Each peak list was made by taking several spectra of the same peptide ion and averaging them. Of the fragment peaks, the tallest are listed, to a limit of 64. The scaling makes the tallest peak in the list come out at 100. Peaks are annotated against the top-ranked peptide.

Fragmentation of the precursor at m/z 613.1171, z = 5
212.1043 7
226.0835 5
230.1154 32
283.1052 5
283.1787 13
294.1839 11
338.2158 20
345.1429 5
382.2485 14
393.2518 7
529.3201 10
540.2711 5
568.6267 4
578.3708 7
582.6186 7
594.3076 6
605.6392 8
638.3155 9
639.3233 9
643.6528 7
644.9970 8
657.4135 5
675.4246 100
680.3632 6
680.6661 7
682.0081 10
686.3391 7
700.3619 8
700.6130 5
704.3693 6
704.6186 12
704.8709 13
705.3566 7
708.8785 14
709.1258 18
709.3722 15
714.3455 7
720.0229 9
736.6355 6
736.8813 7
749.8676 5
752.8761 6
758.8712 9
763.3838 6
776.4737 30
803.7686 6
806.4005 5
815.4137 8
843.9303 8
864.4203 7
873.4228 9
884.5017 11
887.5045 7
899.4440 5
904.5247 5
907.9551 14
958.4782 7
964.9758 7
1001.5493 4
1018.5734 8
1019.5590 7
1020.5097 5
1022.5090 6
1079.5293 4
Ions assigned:
675.4246	y6
230.1154	b2
776.4737	y7
338.2158	y6++
382.2485	internal PGKV
283.1787	internal PGK
294.1839	y2
682.0081	b20+++
529.3201	internal PGKVF
873.4228	b17++
639.3233	b19+++
720.0229	b21+++
1018.5734	y9
393.2518	y3
212.1043	b2-H2O
864.4203	b17-H2O++
958.4782	b19++
578.3708	y5
887.5045	y8-NH3
582.6186	b17+++
1022.5090	b20++
752.8761	b14++
345.1429	b3
904.5247	y8
1079.5293	b21++
1001.5493	y9-NH3
Assignment: TQDATHGNSLSHRVPGSIGQNQTPGKVFK
Estimated confidence: very likely, 90%
Next best: none
Mods: none | Theoretical neutral mass: 3060.5489 Da | Explained intensity: 55% | Backbone bonds with an ion: 12 of 28 | From protein: Large ribosomal subunit protein uL3 (rplC, P60438) | Protein positions: 129-157 | Order taken from the database: T1-Q2, A4-V14, P15-S17, I18-G19, G25-K26, F28-K29

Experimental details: The sample was taken from Escherichia coli. Fragmentation technique: HCD.